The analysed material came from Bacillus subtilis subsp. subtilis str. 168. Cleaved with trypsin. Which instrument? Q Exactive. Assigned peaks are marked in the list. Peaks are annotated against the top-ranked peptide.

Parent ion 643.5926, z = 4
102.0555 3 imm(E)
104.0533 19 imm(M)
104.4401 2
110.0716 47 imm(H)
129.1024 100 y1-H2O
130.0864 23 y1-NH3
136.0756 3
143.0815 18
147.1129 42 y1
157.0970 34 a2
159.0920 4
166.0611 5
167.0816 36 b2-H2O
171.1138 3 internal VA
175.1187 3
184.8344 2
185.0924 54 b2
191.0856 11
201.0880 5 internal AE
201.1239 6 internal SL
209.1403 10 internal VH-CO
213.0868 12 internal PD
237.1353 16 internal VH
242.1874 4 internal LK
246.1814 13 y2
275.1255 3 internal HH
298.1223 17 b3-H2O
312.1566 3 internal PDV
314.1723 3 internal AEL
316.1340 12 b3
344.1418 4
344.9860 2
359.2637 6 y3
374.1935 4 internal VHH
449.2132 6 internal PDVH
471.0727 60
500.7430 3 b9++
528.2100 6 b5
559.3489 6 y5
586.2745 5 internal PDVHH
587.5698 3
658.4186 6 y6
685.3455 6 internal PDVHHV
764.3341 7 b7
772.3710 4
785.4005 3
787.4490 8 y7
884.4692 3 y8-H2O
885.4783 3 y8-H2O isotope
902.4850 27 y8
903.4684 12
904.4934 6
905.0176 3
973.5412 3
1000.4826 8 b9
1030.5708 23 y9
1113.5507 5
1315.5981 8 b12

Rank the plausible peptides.
1. PSMPDVHHVSLDLLKDEVAELVK, probability 99%

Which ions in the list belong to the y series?
y1, y2, y3, y5, y6, y7, y8 and y9.